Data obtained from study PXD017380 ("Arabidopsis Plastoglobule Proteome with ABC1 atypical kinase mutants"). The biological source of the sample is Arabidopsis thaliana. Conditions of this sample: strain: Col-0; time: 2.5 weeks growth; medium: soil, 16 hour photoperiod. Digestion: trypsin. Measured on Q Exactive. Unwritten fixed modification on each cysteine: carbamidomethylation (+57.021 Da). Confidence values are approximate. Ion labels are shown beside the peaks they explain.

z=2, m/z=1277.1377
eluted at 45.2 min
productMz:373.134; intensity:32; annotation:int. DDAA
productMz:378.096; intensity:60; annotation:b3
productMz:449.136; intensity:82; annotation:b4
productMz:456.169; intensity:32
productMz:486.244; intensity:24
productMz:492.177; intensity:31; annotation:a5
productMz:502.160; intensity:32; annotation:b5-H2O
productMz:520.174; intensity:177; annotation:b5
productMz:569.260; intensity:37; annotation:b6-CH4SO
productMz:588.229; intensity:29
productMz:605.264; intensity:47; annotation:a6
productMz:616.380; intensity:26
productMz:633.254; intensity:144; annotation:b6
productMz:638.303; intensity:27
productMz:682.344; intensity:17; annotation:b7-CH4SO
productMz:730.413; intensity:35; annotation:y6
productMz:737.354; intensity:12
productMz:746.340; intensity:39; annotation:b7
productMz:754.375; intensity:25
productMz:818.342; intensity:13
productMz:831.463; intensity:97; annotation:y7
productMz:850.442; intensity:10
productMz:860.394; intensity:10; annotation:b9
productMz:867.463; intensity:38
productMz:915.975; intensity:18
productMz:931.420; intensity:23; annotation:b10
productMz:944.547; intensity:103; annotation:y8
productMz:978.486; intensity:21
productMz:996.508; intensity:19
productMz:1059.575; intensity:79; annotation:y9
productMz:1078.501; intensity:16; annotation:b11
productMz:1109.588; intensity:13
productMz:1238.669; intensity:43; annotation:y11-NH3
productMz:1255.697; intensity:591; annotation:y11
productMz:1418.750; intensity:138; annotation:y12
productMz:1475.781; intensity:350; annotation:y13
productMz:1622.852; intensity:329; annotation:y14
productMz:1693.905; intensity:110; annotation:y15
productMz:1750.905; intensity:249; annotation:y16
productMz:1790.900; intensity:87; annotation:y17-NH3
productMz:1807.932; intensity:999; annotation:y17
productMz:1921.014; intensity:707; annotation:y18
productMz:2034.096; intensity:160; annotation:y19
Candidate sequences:
* M(ox)DDAAIIGGAFGYPVDITNNIELK (very high, 99%)
Modifications: oxidation on M1 | Precursor mass error: +5.5 ppm | Bond coverage: 15 of 23 | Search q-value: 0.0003